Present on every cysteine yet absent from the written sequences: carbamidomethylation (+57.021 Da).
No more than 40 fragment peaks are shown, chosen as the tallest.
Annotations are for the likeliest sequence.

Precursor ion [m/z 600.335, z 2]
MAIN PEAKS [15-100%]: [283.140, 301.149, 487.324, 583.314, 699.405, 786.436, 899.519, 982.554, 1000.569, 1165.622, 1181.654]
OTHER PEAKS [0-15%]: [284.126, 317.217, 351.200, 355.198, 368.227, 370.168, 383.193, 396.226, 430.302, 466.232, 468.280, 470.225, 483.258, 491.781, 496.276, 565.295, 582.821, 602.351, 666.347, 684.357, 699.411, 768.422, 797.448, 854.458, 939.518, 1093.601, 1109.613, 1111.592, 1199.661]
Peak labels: {"b3-H2O": 283.140, "b3-NH3": 284.126, "b3": 301.149, "y3": 317.217, "int(PDGL)": 383.193, "b4-H2O": 396.226, "y4": 430.302, "b5-H2O": 483.258, "y5": 487.324, "y10-H2O^2": 491.781, "int(PDGLI)": 496.276, "y6": 602.351, "y7": 699.405, "y8-H2O": 768.422, "y8": 786.436, "y9": 899.519, "y10-H2O": 982.554, "y10": 1000.569, "y11-NH3": 1111.592, "prec": 1199.661}
Top hit: AQTLSPDGLIGK
How sure: very strong
Calculated mass: 1198.6558 Da | Share of listed intensity explained: 72% | Observed mass: 1198.655 Da | Residues the ladder does not order: A1-Q2, I10-K12

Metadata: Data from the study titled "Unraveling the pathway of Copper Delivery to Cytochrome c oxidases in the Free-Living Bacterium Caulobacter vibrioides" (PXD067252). Sample organism: Caulobacter vibrioides NA1000. Sample conditions: strain: NA1000; material: whole cells. Proteins were digested with trypsin. Acquired on timsTOF Pro.